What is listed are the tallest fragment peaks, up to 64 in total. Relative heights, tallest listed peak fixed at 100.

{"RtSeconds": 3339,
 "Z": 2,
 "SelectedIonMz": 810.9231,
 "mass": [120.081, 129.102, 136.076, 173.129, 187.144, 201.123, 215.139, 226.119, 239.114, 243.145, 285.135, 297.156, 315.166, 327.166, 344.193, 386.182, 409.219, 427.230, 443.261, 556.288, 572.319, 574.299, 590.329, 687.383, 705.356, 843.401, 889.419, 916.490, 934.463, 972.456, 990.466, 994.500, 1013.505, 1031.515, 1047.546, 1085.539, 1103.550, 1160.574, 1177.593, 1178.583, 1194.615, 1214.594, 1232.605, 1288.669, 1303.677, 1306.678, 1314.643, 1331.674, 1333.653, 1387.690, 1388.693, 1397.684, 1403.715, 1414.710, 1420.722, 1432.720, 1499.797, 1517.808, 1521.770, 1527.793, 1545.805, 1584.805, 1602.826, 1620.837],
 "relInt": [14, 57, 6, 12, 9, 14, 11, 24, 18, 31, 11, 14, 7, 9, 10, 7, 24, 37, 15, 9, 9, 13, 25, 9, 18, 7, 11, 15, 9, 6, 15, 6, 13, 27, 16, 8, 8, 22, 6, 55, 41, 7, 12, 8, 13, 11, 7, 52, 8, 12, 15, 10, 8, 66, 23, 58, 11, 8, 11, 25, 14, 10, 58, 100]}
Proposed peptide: VTNKFDTQLFHTIG, 99%
Modifications: none | Error: +0.5 ppm | Intensity explained: 75% | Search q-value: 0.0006 | Protein: Ras-related protein Rab-9A (RAB9A, P51151) | Measured neutral mass: 1619.832 Da
Explained peaks: parent+ (1620.837); b12-H2O+ (1414.710); b12+ (1432.720); y10+ (1178.583); b11+ (1331.674); b10+ (1194.615); y4+ (427.230); internal NK (243.145); y9+ (1031.515); b13-H2O+ (1527.793); b5+ (590.329); y4-H2O+ (409.219); y12+ (1420.722); y10-H2O+ (1160.574); b6+ (705.356); internal HT (239.114); b9+ (1047.546); b4+ (443.261); y8+ (916.490); b3-H2O+ (297.156); imm(F) (120.081); b2+ (201.123); b13+ (1545.805); y5+ (574.299); a11+ (1303.677); y9-H2O+ (1013.505); a2+ (173.129); internal FH (285.135); y11+ (1306.678); internal TI (215.139); y13+ (1521.770); internal TNK (344.193); b8+ (934.463); y5-H2O+ (556.288); b5-H2O+ (572.319); internal TI-CO (187.144); y6+ (687.383); y11-H2O+ (1288.669); a13+ (1517.808); b3+ (315.166); internal FHT (386.182); b11-NH3+ (1314.643); b10-NH3+ (1177.593)

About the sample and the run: The study's record names Homo sapiens and Human immunodeficiency virus 1. The study examines how HLA-C*12:02-restricted CD8+ T cells select an HIV-1 Pol escape mutant (PolV472A) and how KIR2DL2+ NK cells recognise cells infected with it. HLA class I immunopeptidomes were profiled from CD4.221-C*12:02 cells infected with wild-type NL4-3 or the PolV472A mutant virus, each sample split into odd and even HPLC fraction pools. Experimental condition: strain: CD4.221-C*12:02; material: B lymphoblastoid cells; treatment: HIV-1 NL4-3 PolV472A infection; genotype: virus Pol V472A mutant; time: 3 days post infection; extract: HLA class I peptides (W6/32 immunoprecipitation); fraction: even fraction pool. The samples were not digested with a protease. Mass spectrometer used: Q Exactive HF.